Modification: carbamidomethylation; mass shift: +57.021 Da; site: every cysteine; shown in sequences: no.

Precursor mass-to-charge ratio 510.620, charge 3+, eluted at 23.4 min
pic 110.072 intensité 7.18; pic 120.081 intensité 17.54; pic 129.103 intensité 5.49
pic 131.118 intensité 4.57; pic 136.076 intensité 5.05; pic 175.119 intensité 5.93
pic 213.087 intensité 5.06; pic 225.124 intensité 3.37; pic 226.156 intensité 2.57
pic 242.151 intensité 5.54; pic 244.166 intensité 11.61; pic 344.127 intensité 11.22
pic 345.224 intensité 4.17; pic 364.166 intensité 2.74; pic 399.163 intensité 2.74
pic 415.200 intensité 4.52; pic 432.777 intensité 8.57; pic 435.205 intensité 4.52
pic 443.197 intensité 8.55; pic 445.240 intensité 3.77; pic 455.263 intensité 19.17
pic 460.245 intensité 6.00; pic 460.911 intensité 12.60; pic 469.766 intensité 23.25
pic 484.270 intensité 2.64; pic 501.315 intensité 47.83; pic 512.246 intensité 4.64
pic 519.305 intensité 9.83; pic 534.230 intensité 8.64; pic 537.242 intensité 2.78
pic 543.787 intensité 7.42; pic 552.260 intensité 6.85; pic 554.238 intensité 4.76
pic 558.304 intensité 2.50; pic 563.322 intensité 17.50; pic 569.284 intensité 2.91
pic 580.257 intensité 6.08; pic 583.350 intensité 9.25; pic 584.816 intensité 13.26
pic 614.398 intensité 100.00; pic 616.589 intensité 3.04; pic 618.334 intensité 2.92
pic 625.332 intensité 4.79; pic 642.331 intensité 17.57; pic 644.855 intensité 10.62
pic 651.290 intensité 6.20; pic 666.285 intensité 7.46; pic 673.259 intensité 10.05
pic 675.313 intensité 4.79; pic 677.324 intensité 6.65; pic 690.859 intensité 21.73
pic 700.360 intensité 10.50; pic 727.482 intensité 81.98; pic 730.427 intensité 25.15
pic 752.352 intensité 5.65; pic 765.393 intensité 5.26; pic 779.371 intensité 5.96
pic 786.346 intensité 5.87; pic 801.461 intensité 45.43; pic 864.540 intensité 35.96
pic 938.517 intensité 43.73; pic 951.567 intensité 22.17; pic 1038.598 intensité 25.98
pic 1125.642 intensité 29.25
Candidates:
  LQYSSSHIIGVGIR [very high, 99%]
Molecular formula: C68H112N20O20
Monoisotopic mass: 1528.8362 Da
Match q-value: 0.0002
Observed mass: 1528.838 Da
Fragment assignments: {"y6+": 614.398, "y7+": 727.482, "y5+": 501.315, "y8+": 864.540, "y11+": 1125.642, "y10+": 1038.598, "y9+": 951.567, "y11++": 563.322, "y12++": 644.855, "y8++": 432.777, "b10++": 543.787, "H immonium": 110.072, "y1+": 175.119, "b7-NH3+": 786.346, "b2+": 242.151, "Y immonium": 136.076, "y3+": 345.224, "b2-NH3+": 225.124, "int. SSSH": 399.163}
Another precursor seems to contribute: FPDMVHAFKPNPK, 3+, precursor 509.93. Ions: y2+ 244.166, y4+ 455.263, y6+ 730.427, y7+ 801.461, y8+ 938.517

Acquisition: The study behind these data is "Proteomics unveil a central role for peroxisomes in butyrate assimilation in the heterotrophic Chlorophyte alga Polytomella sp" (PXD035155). The analysed material came from Polytomella sp. SAG 198.80. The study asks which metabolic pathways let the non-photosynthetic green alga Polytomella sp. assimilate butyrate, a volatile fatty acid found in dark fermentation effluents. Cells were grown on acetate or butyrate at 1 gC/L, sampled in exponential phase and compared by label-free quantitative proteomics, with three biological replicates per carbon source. Recorded for this sample: strain: SAG 198.80; material: cells; medium: HBP medium with butyrate (1 gC/L); time: exponential growth phase. Proteins were cut into peptides with trypsin. Instrument used: Q Exactive HF.